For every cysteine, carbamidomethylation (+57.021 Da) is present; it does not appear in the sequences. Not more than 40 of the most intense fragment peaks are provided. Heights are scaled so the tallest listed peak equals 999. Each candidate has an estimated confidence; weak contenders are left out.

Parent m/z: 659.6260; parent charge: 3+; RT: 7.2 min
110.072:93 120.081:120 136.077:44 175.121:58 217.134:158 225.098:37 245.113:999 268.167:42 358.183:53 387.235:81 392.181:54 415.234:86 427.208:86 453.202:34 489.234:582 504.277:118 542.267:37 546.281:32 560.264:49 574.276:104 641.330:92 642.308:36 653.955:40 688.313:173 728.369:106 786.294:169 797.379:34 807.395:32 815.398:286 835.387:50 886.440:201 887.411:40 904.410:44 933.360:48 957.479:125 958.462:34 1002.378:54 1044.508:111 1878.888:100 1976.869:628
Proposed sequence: RSNS[Phospho]FNFSAASSHSIER, probability 95%
Modified residues: phosphorylation on S4; Error: +1.2 ppm; Bonds covered: 10 of 16; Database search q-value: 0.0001
Fragment ions:
110.072 93 imm(H)
120.081 120 imm(F)
136.077 44 ?
175.121 58 y1
217.134 158 ?
225.098 37 internal-SH
245.113 999 ?
268.167 42 ?
358.183 53 b3
387.235 81 ?
392.181 54 ?
415.234 86 ?
427.208 86 b4-H3PO4
453.202 34 ?
489.234 582 ?
504.277 118 y4
542.267 37 ?
546.281 32 ?
560.264 49 ?
574.276 104 b5-H3PO4
641.330 92 y5
642.308 36 ?
653.955 40 p-NH3(3+)
688.313 173 b6-H3PO4
728.369 106 y6
786.294 169 b6
797.379 34 ?
807.395 32 ?
815.398 286 y7
835.387 50 b7-H3PO4
886.440 201 y8
887.411 40 ?
904.410 44 ?
933.360 48 b7
957.479 125 y9
958.462 34 ?
1002.378 54 b8-H2O
1044.508 111 y10
1878.888 100 ?
1976.869 628 p

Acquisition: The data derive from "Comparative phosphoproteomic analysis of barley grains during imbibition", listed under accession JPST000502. The study asks how after-ripening, which reduces grain dormancy, changes phosphosignaling in barley embryos during water imbibition. Freshly harvested and after-ripened half-grains were imbibed for 0, 1, 3 and 10 h, and the phosphoproteomes of the dissected embryos were compared. Sample details: organism: Hordeum vulgare; strain: Golden Promise; material: embryo; extract: phosphopeptide enrichment (HAMMOC, titania). Digested with trypsin. Instrument used: TripleTOF 5600.